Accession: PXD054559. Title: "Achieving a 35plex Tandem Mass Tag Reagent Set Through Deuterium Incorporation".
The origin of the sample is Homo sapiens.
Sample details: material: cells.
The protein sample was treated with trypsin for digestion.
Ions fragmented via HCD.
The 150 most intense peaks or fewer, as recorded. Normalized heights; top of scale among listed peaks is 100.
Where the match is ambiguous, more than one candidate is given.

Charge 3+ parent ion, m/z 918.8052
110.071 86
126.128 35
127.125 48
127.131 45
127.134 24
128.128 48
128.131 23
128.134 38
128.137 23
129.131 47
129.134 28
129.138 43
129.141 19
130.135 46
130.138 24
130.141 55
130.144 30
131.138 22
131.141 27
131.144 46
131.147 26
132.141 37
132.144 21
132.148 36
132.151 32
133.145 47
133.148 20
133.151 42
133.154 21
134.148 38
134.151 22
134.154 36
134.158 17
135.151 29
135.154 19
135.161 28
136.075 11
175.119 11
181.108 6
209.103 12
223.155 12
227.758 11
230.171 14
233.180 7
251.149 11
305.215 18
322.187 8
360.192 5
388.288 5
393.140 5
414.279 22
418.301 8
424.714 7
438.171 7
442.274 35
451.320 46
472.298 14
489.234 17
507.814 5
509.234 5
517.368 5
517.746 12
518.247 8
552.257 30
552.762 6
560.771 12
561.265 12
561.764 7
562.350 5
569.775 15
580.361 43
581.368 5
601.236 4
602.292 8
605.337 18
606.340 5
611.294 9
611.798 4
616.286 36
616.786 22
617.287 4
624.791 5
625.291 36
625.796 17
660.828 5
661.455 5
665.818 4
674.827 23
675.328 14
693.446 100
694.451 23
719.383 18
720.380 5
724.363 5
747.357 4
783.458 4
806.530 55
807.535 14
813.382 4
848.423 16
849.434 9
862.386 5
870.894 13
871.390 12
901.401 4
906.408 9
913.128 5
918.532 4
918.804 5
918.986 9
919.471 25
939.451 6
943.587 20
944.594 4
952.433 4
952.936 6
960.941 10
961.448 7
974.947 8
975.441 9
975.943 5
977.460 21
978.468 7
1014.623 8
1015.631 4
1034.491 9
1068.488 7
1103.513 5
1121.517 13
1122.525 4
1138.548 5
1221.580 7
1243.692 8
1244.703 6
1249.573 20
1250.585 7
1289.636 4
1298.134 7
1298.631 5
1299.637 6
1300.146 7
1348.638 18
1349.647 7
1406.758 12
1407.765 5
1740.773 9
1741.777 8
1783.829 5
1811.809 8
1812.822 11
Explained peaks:
451.320,y1 +K[TMTpro]
580.361,y2 +E
693.446,y3 +L
806.530,y4 +I
943.587,y5 +H
472.298,y5 2+
1014.623,y6 +A
507.814,y6 2+
1243.692,y8 +ND
1406.758,y9 +Y
442.274,b1 +[TMTpro]-H
605.337,b2 +Y
719.383,b3 +N
360.192,b3 2+
848.423,b4 +E
424.714,b4 2+
977.460,b5 +E
489.234,b5 2+
1034.491,b6 +G
517.746,b6 2+
1121.517,b7 +S
561.265,b7 2+
1249.573,b8 +Q
625.291,b8 2+
1348.638,b9 +V
674.827,b9 2+
813.382,b11 2+ +YN
1740.773,b12 +D
870.894,b12 2+
1811.809,b13 +A
906.408,b13 2+
974.947,b14 2+ +H
562.350,y2-H2O
509.234,b6-NH3 2+
1103.513,b7-H2O
552.257,b7-H2O 2+
616.286,b8-H2O 2+
665.818,b9-H2O 2+
747.357,b10-H2O 2+
862.386,b12-NH3 2+
414.279,a1
1221.580,a8
1783.829,a13
913.128,precursor-NH3 3+
918.804,precursor 3+
181.108,internal AH-CO
209.103,internal AH
223.155,internal HI-CO
251.149,internal HI
322.187,internal AHI
393.140,internal YND
438.171,internal NDAH
110.071,imm. H
136.075,imm. Y
305.215,cleaved tag
126.128,reporter
127.125,reporter
127.131,reporter
127.134,reporter
128.128,reporter
128.131,reporter
128.134,reporter
128.137,reporter
129.131,reporter
129.134,reporter
129.138,reporter
129.141,reporter
130.135,reporter
130.138,reporter
130.141,reporter
130.144,reporter
131.138,reporter
131.141,reporter
131.144,reporter
131.147,reporter
132.141,reporter
132.144,reporter
132.148,reporter
132.151,reporter
133.145,reporter
133.148,reporter
133.151,reporter
133.154,reporter
134.148,reporter
134.151,reporter
134.154,reporter
134.158,reporter
135.151,reporter
135.154,reporter
135.161,reporter
518.247,b6 2+ M+1
552.762,b7-H2O 2+ M+1
561.764,b7 2+ M+1
581.368,y2 M+1
606.340,b2 M+1
616.786,b8-H2O 2+ M+1
617.287,b8-H2O 2+ M+2
625.796,b8 2+ M+1
675.328,b9 2+ M+1
694.451,y3 M+1
720.380,b3 M+1
807.535,y4 M+1
871.390,b12 2+ M+1
944.594,y5 M+1
975.441,b14 2+ M+1
975.943,b14 2+ M+2
978.468,b5 M+1
1015.631,y6 M+1
1122.525,b7 M+1
1244.703,y8 M+1
1250.585,b8 M+1
1349.647,b9 M+1
1407.765,y9 M+1
1741.777,b12 M+1
1812.822,b13 M+1
Top hit: [TMTpro]-HYNEEGSQVYNDAHILEK[TMTpro]
Confidence: 99%
PTMs: a TMTpro tag on the N-terminus and a TMTpro tag on K18 | Chemical formula: C109[13C]14H186N28[15N]4O39 | Calculated mass: 2753.3906 Da | Bonds covered: 17 of 17 | Observed mass: 2753.394 Da